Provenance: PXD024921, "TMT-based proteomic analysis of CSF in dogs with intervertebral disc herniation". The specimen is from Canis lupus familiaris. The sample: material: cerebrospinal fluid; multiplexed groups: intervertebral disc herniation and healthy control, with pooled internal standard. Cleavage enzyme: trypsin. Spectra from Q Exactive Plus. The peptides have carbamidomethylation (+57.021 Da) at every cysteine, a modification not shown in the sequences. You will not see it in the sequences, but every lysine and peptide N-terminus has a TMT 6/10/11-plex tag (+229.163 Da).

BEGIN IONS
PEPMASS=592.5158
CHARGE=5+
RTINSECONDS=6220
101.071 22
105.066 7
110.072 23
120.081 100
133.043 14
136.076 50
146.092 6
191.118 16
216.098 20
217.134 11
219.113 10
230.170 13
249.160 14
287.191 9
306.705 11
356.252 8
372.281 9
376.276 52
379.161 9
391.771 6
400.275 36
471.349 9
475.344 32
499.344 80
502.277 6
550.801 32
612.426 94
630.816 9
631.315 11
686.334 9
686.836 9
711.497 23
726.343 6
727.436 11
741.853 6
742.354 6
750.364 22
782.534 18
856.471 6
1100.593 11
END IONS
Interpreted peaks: none
Shortlist: unassigned
Measured neutral mass: 2957.543 Da